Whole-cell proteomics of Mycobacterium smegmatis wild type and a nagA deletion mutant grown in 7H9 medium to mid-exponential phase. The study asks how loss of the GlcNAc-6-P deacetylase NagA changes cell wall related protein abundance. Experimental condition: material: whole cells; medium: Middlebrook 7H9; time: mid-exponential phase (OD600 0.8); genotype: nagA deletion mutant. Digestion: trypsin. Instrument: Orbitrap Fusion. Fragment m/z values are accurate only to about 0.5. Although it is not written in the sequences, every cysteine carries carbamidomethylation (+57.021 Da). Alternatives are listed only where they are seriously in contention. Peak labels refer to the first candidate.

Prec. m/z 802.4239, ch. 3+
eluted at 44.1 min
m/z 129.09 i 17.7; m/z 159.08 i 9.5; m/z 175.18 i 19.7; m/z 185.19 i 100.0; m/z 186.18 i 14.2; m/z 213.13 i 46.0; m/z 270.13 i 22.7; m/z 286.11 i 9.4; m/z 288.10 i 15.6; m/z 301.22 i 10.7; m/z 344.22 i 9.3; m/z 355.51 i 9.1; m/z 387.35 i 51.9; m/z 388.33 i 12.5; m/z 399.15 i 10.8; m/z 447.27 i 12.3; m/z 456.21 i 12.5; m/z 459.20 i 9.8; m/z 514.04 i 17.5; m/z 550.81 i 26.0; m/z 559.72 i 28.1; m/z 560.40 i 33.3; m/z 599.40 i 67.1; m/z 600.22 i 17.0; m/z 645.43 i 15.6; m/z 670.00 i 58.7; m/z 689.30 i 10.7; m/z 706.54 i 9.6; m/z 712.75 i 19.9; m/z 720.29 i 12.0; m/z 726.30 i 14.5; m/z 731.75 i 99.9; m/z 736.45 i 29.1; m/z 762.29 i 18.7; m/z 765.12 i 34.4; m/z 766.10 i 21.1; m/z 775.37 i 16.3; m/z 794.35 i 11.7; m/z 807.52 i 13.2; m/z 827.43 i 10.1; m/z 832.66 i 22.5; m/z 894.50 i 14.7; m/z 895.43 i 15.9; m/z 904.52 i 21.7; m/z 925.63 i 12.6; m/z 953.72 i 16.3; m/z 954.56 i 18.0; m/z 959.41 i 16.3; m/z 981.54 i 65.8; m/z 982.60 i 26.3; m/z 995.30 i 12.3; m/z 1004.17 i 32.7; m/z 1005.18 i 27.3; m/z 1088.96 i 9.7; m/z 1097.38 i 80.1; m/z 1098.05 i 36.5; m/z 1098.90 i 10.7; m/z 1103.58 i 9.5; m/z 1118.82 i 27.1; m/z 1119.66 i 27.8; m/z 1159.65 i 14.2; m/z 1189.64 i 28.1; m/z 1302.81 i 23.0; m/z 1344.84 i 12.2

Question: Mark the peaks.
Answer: 175.18 y1, 288.10 y2, 387.35 y3, 599.40 y5, 736.45 y6, 807.52 y7, 894.50 y8, 981.54 y9, 1118.82 y10, 1189.64 y11, 1302.81 y12, 775.37 y14 2+, 832.66 y15 2+, 953.72 y18 2+, 1004.17 y19 2+, 670.00 y19 3+, 1097.38 y21 2+, 731.75 y21 3+, 765.12 y22 3+, 213.13 b2, 399.15 b4, 1103.58 b11, 185.19 a2, 270.13 b3 or y2-H2O, 712.75 b14 2+ or y20 3+, 388.33 y3 isotope, 600.22 y5 isotope, 982.60 y9 isotope

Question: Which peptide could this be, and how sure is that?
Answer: LVGETGGKDFVLAHSSAHPDVLR
Posterior probability: 99%

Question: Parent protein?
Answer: L-glutamate gamma-semialdehyde dehydrogenase (rocA, I7GET1), residues 290 to 312.

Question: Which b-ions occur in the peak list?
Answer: b2, b4 and b11.

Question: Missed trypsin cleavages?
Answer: 1 (after K8).